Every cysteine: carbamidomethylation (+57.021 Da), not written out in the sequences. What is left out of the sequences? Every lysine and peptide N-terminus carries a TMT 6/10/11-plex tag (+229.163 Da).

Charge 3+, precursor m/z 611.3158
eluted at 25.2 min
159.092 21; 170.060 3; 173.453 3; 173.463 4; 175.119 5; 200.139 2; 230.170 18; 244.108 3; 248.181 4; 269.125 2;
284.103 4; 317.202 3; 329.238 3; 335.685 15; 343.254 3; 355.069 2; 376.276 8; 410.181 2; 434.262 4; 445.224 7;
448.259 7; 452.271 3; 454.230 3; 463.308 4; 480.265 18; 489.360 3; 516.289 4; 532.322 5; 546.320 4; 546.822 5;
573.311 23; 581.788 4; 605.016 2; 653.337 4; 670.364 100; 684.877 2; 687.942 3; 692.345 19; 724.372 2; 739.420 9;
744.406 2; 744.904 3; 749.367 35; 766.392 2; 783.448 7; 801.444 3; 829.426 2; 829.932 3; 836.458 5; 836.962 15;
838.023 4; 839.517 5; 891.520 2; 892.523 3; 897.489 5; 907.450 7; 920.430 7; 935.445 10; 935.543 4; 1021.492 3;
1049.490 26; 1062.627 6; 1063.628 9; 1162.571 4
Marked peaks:
159.092 → W immonium
175.119 → y1
230.170 → intact tag
244.108 → int GW
269.125 → int PGGG
317.202 → b1
335.685 → y7++
452.271 → a2
480.265 → b2
516.289 → y5
573.311 → y6
653.337 → y7-NH3
670.364 → y7
692.345 → b4
749.367 → b5
783.448 → y8
897.489 → y9
907.450 → a6
935.445 → b6
1021.492 → a7
1049.490 → b7
1162.571 → b8
First choice: SYPDGWNLPGGGVQR [secure, 99%]
PTMs: only the fixed ones; Molecular formula: C79[13C]4H123N22[15N]O24; Theoretical neutral mass: 1830.9216 Da; Precursor error: +2.2 ppm; Intensity explained: 65%; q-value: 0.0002; From protein: Glutamate carboxypeptidase 2 (FOLH1, Q04609); Location: 241-255; Residues whose order the peaks leave open: P3-D4, G11-Q14

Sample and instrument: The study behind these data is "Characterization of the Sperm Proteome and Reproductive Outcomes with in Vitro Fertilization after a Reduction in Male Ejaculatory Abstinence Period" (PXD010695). The sample was taken from Homo sapiens. Sample conditions: material: sperm from semen; clinical group: normal. The proteins had been digested by trypsin. MS instrument: Orbitrap Fusion | fragmentation: HCD.